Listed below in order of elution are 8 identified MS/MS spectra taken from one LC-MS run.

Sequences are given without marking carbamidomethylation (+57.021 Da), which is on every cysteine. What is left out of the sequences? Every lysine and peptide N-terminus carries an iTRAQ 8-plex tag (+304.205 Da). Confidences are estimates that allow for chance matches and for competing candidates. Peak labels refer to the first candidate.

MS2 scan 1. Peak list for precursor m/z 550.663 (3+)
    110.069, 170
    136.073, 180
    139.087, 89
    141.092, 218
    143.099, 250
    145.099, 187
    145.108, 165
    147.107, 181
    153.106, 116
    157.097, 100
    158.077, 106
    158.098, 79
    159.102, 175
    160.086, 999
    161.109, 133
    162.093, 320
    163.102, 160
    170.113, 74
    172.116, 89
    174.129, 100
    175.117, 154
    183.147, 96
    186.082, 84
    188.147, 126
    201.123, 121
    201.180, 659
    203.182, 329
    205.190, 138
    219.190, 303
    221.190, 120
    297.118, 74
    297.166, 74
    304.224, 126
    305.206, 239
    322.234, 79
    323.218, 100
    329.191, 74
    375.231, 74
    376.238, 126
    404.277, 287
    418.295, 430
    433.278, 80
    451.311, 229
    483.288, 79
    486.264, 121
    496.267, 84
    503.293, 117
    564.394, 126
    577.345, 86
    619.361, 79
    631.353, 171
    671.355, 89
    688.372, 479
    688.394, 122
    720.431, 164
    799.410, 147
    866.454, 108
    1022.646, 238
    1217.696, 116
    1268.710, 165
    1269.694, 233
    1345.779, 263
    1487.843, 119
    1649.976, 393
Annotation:
418.295  b1
1649.976  precursor
451.311  y1
720.431  b3-NH3
483.288  b5^2+
Leading candidate: LYRVEYAK
Reliability: fairly confident
Close rivals: none found
Modifications: only the fixed ones
Chemical formula: C63[13C]14H124N18[15N]2O19
Bonds covered: 3 of 7
Source protein: Poly [ADP-ribose] polymerase (Parp1, Q921K2)
Taxon: Mus musculus
Neutral mass: 1648.967 Da
Likely also present: VKGEMDLQGQQSLR, charge 4, m/z 550.06; its peaks: y4 503.293, y5 631.353, y6 688.372, b4 1022.646, b6 1268.710

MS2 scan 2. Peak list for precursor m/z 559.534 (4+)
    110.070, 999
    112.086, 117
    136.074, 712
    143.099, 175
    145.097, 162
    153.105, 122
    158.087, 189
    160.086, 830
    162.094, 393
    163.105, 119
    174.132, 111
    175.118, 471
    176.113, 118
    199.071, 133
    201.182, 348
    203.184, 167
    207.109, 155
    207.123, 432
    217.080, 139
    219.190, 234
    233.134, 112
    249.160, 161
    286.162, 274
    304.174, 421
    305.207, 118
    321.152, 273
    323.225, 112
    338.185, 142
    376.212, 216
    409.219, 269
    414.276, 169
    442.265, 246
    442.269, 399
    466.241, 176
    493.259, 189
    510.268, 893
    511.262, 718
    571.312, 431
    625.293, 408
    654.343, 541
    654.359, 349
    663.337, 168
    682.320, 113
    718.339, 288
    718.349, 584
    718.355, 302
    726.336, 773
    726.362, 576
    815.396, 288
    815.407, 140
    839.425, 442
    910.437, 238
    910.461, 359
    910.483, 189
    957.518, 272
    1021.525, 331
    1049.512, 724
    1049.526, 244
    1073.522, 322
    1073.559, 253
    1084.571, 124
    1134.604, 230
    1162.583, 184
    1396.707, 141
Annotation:
110.070  H immonium
510.268  y4
726.336  y6
1049.512  b6
136.074  Y immonium
718.349  b3
175.118  y1
839.425  y7
571.312  b2
625.293  y5
442.269  b1
910.461  y8
1021.525  a6
1073.522  y9
286.162  b2^2+
321.152  y2-NH3
409.219  y3
1134.604  a7
1162.583  b7
466.241  b9^3+
414.276  a1
663.337  b8^2+
338.185  y2
1396.707  b9
815.407  b4
217.080  int. TD
199.071  int. TD-H2O
112.086  R-NH3 immonium
Leading candidate: HEM[Oxidation]PPHIYAITDTAYR
Reliability: confident
Close rivals: none found
Modifications: oxidation on M3
Chemical formula: C93[13C]7H151N26[15N]O29S
Bonds covered: 14 of 15
Source protein: Myosin-9 (Myh9, Q8VDD5)
Taxon: Mus musculus
Neutral mass: 2234.107 Da

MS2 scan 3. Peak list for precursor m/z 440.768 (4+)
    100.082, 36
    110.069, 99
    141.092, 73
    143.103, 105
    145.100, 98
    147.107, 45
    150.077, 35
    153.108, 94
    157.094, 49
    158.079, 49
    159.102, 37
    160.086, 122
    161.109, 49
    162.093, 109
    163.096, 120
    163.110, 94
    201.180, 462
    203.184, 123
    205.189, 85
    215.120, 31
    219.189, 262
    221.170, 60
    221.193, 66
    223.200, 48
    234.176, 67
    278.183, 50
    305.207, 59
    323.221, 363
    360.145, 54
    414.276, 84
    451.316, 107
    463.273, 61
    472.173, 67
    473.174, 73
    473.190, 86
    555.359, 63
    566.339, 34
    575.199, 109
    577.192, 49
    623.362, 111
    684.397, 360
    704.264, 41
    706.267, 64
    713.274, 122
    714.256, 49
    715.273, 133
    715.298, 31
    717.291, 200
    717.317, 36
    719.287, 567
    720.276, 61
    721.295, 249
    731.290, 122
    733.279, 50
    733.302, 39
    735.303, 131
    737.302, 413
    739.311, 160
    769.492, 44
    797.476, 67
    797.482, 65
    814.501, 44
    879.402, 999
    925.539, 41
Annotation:
684.397  b3
623.362  y3
451.316  y1
110.069  H immonium
414.276  a1
797.482  b4
555.359  b2
463.273  b5^2+
278.183  b2^2+
769.492  a4
925.539  b5
566.339  y2
Leading candidate: HIEIQVLGDK
Reliability: fairly confident
Close rivals: none found
Modifications: only the fixed ones
Chemical formula: C65[13C]14H134N20[15N]2O22
Bonds covered: 7 of 9
Source protein: Propionyl-CoA carboxylase alpha chain, mitochondrial (Pcca, Q91ZA3)
Taxon: Mus musculus
Neutral mass: 1759.043 Da

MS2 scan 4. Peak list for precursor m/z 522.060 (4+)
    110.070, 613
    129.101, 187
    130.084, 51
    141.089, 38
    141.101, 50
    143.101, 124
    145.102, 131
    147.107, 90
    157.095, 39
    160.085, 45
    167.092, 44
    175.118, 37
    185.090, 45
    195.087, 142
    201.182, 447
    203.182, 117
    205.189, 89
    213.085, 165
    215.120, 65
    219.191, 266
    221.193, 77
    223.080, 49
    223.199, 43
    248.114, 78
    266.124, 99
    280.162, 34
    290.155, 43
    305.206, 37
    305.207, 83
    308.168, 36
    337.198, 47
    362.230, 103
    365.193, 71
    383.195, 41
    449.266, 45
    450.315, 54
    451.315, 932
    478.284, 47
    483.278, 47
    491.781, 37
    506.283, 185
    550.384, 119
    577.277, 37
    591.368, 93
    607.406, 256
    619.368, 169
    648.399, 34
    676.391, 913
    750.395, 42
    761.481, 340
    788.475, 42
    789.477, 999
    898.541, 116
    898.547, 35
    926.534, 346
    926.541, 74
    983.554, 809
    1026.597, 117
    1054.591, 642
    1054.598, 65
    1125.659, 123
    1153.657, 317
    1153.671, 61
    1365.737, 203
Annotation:
789.477  b6
451.315  y1
676.391  b5
983.554  b8
110.070  H immonium
926.534  b7
761.481  a6
1153.657  b10
607.406  y3
1365.737  b12
129.101  int. GV-CO
506.283  b3
619.368  b4
213.085  int. PD
195.087  int. HG
1125.659  a10
550.384  y2
1026.597  a9
898.541  a7
362.230  b1
266.124  int. HGA
365.193  int. GLHG
1054.598  b9
483.278  b8-H2O^2+
185.090  int. PD-CO
449.266  b2
167.092  int. HG-CO
157.095  int. GV
308.168  int. GLH
648.399  a5
Leading candidate: GSGLGLHGAVPDIGVK
Reliability: confident
Close rivals: none found
Modifications: only the fixed ones
Chemical formula: C79[13C]14H157N25[15N]2O26
Bonds covered: 14 of 15
Source protein: AHNAK nucleoprotein (Ahnak, E9Q616)
Taxon: Mus musculus
Neutral mass: 2084.211 Da

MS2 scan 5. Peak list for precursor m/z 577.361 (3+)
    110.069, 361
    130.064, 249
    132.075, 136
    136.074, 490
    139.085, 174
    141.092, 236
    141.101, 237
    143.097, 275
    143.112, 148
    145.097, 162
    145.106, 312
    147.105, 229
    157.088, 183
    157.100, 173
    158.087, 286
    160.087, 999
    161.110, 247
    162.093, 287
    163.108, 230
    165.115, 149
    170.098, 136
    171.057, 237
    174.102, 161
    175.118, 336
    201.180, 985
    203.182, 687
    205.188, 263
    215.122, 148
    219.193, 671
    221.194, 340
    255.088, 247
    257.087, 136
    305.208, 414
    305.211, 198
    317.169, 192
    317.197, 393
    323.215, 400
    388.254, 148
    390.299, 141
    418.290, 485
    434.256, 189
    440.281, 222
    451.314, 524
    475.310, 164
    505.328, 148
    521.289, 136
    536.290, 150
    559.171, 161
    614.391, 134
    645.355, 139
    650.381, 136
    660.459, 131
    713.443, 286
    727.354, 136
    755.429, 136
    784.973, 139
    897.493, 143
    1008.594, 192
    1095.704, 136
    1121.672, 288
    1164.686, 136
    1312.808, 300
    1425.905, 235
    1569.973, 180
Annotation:
136.074  Y immonium
418.290  b1
175.118  y1
1312.808  y8
305.211  tag ion
505.328  b2
897.493  b5
390.299  a1
650.381  b3-H2O
Leading candidate: LSYTQLLKR
Reliability: fairly confident
Close rivals: none found
Modifications: only the fixed ones
Chemical formula: C65[13C]14H136N20[15N]2O20
Bonds covered: 4 of 8
Source protein: Plectin (Plec, Q9QXS1)
Taxon: Mus musculus
Neutral mass: 1729.061 Da

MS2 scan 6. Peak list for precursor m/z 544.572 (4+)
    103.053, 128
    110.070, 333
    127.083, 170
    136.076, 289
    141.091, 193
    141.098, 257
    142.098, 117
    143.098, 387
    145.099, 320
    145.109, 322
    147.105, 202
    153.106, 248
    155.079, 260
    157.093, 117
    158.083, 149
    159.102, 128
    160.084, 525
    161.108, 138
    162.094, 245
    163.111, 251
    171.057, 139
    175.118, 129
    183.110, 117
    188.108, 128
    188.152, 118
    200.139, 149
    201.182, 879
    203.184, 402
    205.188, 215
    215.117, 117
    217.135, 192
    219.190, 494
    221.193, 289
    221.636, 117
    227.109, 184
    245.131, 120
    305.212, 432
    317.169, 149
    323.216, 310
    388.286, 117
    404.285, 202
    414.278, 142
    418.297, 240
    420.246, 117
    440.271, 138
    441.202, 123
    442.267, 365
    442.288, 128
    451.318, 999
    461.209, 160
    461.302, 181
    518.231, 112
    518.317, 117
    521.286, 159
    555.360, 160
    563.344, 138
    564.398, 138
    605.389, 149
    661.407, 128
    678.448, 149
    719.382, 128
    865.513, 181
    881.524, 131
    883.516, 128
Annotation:
451.318  y1
305.212  tag ion
442.267  b1
110.070  H immonium
865.513  b5-H2O
555.360  b2
678.448  y3
414.278  a1
564.398  y2
661.407  y3-NH3
883.516  b5
221.636  b1^2+
Leading candidate: HLLSQPLFQENLK
Reliability: confident
Close rivals: none found
Modifications: only the fixed ones
Chemical formula: C86[13C]14H163N25[15N]2O26
Bonds covered: 6 of 12
Source protein: ATP-dependent RNA helicase DDX24 (Ddx24, Q9ESV0)
Taxon: Mus musculus
Neutral mass: 2174.259 Da

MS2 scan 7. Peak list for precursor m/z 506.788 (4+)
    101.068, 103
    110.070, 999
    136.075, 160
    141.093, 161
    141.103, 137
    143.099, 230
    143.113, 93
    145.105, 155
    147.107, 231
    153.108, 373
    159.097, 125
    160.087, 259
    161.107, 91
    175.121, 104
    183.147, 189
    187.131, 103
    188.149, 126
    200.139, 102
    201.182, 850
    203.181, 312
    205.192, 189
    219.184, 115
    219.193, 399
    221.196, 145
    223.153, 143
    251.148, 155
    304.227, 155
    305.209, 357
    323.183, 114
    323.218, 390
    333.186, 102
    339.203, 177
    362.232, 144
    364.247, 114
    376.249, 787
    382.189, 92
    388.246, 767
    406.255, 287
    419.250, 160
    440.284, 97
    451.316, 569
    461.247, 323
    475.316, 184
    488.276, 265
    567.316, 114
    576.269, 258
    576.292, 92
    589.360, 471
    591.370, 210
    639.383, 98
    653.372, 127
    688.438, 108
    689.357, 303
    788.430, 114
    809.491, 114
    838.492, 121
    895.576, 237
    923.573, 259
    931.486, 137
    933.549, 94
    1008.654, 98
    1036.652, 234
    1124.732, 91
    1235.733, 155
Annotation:
110.070  H immonium
451.316  y1
406.255  b1
475.316  a2
136.075  Y immonium
931.486  y5
639.383  y3
Leading candidate: TPIQVLHEYGMK
Reliability: fairly confident
Close rivals: none found
Modifications: only the fixed ones
Chemical formula: C78[13C]14H150N22[15N]2O24S
Bonds covered: 4 of 11
Source protein: Interferon-inducible double-stranded RNA-dependent protein kinase activator A (Prkra, Q9WTX2)
Taxon: Mus musculus
Neutral mass: 2023.123 Da

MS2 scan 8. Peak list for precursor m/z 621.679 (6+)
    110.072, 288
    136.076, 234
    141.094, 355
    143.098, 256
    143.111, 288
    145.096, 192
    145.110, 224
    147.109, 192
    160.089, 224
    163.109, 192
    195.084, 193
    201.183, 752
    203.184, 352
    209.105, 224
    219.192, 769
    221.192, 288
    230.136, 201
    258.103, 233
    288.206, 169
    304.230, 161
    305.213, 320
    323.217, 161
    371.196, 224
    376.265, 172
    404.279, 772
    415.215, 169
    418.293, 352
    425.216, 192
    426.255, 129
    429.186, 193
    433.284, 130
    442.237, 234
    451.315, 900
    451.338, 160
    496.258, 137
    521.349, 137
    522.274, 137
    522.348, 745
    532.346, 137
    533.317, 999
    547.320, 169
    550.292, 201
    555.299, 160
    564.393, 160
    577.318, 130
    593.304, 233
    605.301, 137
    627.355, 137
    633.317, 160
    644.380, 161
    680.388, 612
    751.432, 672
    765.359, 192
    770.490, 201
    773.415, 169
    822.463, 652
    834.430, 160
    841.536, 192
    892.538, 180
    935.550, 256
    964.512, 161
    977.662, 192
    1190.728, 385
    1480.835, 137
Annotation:
533.317  b2
451.315  y1
404.279  b1
522.348  y2
751.432  b4
822.463  b5
680.388  b3
305.213  tag ion
110.072  H immonium
935.550  b6
892.538  y5
415.215  int. ALTE
Leading candidate: VEFAALQEALAHALTEKEGTDQELAK
Reliability: fairly confident
Close rivals: none found
Modifications: only the fixed ones
Chemical formula: C144[13C]21H270N41[15N]3O52
Bonds covered: 9 of 25
Source protein: Nuclear mitotic apparatus protein 1 (Numa1, E9Q7G0)
Taxon: Mus musculus
Neutral mass: 3724.030 Da

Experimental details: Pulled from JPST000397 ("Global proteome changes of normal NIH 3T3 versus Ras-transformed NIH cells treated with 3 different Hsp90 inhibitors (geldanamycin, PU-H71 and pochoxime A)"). The sample was obtained from Mus musculus. Sample details: material: cultured fibroblast cells; time: 24 h treatment; medium: DMEM with 10% fetal bovine serum; mixed in run: normal NIH-3T3 and Ras-transformed NIH-3T3 cells treated with vehicle (DMSO), geldanamycin, PU-H71 or pochoxime A. The proteins underwent trypsin digestion. Data acquired on TripleTOF 5600.